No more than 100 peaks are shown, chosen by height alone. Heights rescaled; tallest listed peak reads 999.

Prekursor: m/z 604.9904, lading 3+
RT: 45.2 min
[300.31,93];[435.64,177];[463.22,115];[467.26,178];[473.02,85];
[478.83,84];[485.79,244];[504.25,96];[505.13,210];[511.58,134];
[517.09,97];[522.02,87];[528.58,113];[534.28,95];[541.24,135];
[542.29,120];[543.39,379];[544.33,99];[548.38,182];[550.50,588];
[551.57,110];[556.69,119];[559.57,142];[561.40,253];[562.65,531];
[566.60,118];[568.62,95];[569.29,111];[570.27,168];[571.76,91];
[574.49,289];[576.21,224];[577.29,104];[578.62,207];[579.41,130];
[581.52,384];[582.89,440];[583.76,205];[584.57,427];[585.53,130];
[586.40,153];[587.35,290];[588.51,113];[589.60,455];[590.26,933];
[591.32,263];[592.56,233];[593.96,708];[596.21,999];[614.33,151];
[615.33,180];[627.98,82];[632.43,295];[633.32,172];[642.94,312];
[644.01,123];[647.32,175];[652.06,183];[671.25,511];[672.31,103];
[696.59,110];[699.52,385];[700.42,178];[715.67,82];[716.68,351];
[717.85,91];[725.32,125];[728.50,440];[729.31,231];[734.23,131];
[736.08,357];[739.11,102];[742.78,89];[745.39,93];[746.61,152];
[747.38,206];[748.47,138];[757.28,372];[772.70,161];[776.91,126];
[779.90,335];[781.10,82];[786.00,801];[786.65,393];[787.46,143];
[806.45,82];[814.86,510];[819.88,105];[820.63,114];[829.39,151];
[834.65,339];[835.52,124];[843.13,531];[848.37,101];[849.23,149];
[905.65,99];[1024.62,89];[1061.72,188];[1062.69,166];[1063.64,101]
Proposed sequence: [Carbamidomethyl]-ANDDLKENIAIVERR
Match confidence: 0.65
Matched peaks:
  485.79 y8++
  550.50 y9++
  614.33 y10++
  671.25 y11++
  728.50 y12++
  786.00 y13++
  843.13 y14++
  473.02 b4
  627.98 b11++
  819.88 b14++

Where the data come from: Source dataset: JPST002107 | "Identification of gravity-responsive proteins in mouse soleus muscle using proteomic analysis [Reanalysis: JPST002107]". Organism of origin: Mus musculus. The peptides result from digestion with trypsin. Setup: LTQ Orbitrap Elite, CID. Fragment m/z values are accurate only to about 0.5.